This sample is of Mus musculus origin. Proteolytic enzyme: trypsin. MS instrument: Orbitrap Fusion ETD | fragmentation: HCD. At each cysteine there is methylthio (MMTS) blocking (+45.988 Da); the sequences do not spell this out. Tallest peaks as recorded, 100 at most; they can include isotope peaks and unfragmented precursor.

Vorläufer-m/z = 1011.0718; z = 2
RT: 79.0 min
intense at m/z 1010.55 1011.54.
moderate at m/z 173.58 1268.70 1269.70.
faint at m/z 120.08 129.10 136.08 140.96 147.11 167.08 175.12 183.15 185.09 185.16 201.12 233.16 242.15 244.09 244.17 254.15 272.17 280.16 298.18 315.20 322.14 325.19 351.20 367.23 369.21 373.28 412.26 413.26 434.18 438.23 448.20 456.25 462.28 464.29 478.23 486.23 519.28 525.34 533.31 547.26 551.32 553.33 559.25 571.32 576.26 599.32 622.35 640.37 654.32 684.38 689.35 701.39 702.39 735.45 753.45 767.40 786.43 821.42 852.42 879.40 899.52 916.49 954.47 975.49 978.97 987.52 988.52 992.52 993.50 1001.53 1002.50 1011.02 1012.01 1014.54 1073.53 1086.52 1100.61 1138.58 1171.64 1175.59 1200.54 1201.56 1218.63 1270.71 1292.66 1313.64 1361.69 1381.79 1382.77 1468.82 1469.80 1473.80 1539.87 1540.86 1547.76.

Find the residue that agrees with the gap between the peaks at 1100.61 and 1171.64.
With a residue mass of 71.04, alanine (A) matches the gap of 71.03.

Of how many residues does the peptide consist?
It has 21 residues.

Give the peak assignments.
175.12 (y1); 280.16 (int(LPS-18)); 298.18 (int(LPS)); 351.20 (b4-18); 369.21 (b4); 456.25 (int(PSLAS)); 464.29 (b5-18); 525.34 (a6); 533.31 (y5); 553.33 (b6); 622.35 (b7-18); 640.37 (b7); 684.38 (y7-17); 701.39 (y7); 702.39 (y7 iso1); 735.45 (b8-18); 753.45 (b8); 916.49 (y9); 987.52 (y10); 988.52 (y10 iso1); 1100.61 (y11); 1171.64 (y12); 1268.70 (y13); 1269.70 (y13 iso1); 1270.71 (y13 iso2); 1381.79 (y14); 1468.82 (y15); 1539.87 (y16); 1540.86 (y16 iso1)

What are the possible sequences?
1. ALPSLASLPALASQPALASSR (confidence 0.99)
Probably co-isolated: LVSQDNFGFDLPAVEAATK, charge 2, m/z 1011.51; its peaks: 147.11 (y1); 519.28 (y5); 786.43 (y8); 899.52 (y9); 1014.54 (y10); 1218.63 (y12)